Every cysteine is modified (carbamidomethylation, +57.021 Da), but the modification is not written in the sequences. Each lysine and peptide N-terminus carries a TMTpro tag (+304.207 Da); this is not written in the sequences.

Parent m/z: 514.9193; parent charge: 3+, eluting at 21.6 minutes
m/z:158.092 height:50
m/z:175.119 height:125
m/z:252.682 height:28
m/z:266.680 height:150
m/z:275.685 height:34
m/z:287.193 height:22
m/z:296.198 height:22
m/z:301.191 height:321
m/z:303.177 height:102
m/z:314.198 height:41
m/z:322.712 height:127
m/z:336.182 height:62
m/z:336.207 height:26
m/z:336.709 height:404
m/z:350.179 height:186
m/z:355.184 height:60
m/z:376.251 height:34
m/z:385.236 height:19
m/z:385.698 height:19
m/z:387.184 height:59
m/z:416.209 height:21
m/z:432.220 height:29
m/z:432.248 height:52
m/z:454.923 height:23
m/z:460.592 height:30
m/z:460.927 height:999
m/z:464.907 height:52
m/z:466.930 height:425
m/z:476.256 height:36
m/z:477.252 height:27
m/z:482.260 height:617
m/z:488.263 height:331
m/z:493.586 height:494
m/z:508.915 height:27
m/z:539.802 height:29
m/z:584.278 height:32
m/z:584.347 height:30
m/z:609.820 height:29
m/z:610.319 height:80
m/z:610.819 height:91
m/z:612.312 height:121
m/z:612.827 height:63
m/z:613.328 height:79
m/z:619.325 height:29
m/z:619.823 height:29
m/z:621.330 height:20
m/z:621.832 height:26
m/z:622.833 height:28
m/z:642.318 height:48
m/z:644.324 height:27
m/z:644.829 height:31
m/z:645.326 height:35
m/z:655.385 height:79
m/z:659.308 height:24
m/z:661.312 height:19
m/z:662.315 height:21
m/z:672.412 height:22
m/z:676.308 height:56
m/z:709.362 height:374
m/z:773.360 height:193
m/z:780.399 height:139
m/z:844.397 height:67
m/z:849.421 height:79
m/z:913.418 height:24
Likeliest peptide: ARS(ph)APPM(ox)EGAR (prob. 99%)
Mods: phosphorylation on S3 and oxidation on M7; Intensity explained: 53%; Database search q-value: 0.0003; Protein: Prostate tumor-overexpressed gene 1 protein (PTOV1, Q86YD1); Organism: Homo sapiens; Neutral mass: 1541.736 Da; Stretches of unproven order: P6-M7, G9-A10
Interpreted peaks: precursor-H3PO4^3 (482.26) | precursor-CH4SO^3 (493.59) | b4-H3PO4^2 (336.71) | y7-CH4SO (709.36) | b3-H3PO4^2 (301.19) | y7 (773.36) | b3^2 (350.18) | b2^2 (266.68) | y8-CH4SO (780.40) | y1 (175.12) | y6-CH4SO (612.31) | y3 (303.18) | y8 (844.40) | y7-CH4SO^2 (355.18) | y7^2 (387.18) | y6 (676.31) | y1-NH3 (158.09) | b1 (376.25) | y4 (432.22) | precursor-H2O^3 (508.92) | y9-H3PO4 (913.42) | b4-H3PO4 (672.41) | b4^2 (385.70) | b5-H3PO4^2 (385.24)

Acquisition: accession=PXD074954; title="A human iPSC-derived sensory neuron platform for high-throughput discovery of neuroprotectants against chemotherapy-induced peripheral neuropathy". This one is from Homo sapiens. Sample details: run type: fraction series; extract: Fe-NTA phosphopeptide enrichment; fraction: 9. Proteolysis was carried out with trypsin. The spectra come from Orbitrap Ascend, and fragmentation was by HCD.